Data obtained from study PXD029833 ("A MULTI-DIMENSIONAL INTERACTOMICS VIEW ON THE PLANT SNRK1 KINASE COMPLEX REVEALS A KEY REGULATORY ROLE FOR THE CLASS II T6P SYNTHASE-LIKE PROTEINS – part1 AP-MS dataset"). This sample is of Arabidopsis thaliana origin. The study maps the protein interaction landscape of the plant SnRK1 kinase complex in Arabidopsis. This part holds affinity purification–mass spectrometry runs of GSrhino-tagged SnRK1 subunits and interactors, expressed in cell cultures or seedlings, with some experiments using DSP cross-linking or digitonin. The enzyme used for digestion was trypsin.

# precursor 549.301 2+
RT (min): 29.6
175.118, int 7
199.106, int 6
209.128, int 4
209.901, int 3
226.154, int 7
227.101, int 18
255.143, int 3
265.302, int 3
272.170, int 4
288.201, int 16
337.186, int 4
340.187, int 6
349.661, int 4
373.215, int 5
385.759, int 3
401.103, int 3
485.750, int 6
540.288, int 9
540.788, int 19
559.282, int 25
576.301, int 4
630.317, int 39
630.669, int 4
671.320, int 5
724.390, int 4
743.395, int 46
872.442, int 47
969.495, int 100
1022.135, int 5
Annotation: 175.118 = y1, 199.106 = internal-TP, 209.128 = b2-17, 226.154 = b2, 227.101 = internal-PE, 255.143 = y2-17, 272.170 = y2, 337.186 = b3-18, 340.187 = internal-PEL, 373.215 = y3, 540.288 = p-18(2+), 540.788 = p-17(2+), 559.282 = y5, 630.317 = y6, 743.395 = y7, 872.442 = y8, 969.495 = y9
Proposed peptides:
  KPELAGETPR (very high)
Modified residues: none; Elemental formula: C47H80N14O16